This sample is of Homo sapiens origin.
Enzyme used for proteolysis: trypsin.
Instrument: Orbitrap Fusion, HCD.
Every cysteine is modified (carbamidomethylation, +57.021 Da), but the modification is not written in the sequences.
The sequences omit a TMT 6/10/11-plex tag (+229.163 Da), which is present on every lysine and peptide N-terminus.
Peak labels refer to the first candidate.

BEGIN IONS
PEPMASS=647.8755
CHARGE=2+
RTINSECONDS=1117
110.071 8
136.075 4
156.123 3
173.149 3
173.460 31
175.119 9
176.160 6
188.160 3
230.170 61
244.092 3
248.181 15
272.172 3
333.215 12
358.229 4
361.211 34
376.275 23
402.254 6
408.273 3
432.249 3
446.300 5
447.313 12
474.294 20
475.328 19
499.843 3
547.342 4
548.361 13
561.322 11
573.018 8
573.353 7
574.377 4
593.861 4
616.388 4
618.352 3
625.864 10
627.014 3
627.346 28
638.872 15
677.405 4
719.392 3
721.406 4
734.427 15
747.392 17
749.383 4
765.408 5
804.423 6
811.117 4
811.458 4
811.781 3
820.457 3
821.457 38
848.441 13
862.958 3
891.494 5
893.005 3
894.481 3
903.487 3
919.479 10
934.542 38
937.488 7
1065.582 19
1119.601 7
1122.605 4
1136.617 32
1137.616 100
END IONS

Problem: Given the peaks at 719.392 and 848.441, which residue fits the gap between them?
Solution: Gap of 129.049 observed, consistent with residue mass 129.043 for glutamate (E).

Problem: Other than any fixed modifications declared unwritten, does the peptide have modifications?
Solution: None.

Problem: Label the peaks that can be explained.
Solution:
ion	m/z
whole tag	230.170
a1	333.215
b1	361.211
y1	376.275
y2	447.313
b3	561.322
p-H2O^2+	638.872
b5	719.392
y5	734.427
b6	848.441
b7	919.479
y7	934.542

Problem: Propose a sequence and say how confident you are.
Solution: MTVASEAK
Conf.: 95%